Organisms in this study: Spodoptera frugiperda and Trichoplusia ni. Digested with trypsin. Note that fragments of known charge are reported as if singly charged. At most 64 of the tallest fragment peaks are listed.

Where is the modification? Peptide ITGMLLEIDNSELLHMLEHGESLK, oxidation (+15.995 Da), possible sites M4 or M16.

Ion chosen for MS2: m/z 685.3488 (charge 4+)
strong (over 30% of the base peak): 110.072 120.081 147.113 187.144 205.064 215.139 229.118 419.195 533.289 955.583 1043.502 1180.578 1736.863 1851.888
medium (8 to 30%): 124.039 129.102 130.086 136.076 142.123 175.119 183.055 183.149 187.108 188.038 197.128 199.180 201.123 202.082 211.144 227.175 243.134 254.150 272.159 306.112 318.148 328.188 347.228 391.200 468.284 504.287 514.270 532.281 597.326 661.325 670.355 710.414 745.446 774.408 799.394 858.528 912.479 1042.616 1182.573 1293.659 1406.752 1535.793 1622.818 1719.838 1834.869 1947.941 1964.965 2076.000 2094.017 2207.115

Checked against b4 at 419.195, y10 at 1180.578 and y16 at 1851.888: M4 fits, no fit for M16. The modification is placed on M4, which gives ITGM(ox)LLEIDNSELLHMLEHGESLK.

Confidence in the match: confident, 99%
Ions assigned: y10 1180.578, y16 1851.888, b2 215.139, internal ID 229.118, b4 419.195, internal GM(ox) 205.064, a2 187.144, y5 533.289, immonium H 110.072, y15 1736.863, y1 147.113, y6 670.355, y11 1293.659, internal TGM(ox) 306.112, y8 912.479, y1-18 129.102, b5 532.281, y16-17 1834.869, y14 1622.818, internal GM(ox)L 318.148, y18-18 2076.000, y17 1964.965, y7 799.394, y18 2094.017, internal LE 243.134, internal LL-28 199.180, b2-18 197.128, y3 347.228, internal SL 201.123, y1-17 130.086, b3-18 254.150, a5 504.287, y12 1406.752, b5-64 468.284, b7 774.408, internal LL 227.175, y17-17 1947.941, y13 1535.793, y19 2207.115, internal NS 202.082, y7-18^2+ 391.200, b5-18 514.270, b3 272.159, y15-17 1719.838